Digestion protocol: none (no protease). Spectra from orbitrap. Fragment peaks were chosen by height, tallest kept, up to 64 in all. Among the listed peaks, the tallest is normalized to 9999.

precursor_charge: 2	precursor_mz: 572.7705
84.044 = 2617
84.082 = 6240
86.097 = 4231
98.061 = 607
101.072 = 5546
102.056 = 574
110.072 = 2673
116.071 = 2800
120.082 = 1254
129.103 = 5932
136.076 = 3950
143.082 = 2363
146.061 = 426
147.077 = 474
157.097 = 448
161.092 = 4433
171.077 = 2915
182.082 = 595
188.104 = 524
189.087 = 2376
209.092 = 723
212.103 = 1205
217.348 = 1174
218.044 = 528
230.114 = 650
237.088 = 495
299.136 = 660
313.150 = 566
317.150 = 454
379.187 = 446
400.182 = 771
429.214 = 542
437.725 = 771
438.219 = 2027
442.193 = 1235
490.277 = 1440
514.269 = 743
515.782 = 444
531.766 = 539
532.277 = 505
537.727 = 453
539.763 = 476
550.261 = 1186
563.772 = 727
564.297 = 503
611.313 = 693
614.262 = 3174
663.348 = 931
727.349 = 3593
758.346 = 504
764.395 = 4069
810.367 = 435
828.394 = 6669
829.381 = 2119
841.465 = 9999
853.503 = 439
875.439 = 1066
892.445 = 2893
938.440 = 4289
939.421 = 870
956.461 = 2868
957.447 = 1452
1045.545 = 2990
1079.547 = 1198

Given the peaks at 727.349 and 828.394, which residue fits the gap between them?
Measured gap 101.045 versus residue mass 101.048: a match to threonine (T).

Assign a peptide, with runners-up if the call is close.
  STQTIREM[Oxidation]Y (confidence 99%)

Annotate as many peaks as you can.
y6 828.394 | immonium Q 101.072 | a2 161.092 | y7-H2O 938.440 | immonium L/I 86.097 | y6-CH4SO 764.395 | immonium Y 136.076 | y5 727.349 | y4 614.262 | b2-H2O 171.077 | y7 956.461 | immonium E-H2O 84.044 | b2 189.087 | y4-CH4SO 550.261 | y5-CH4SO 663.348 | y7-NH3 939.421 | b4-H2O 400.182 | precursor-H2O(2+) 563.772 | b3-H2O 299.136 | y1 182.082 | immonium E 102.056 | b3 317.150

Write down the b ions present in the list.
b2 and b3.

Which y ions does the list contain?
y1, y4, y5, y6 and y7.

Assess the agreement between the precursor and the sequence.
The calculated value is m/z 572.7688, and the resulting error is +3.0 ppm.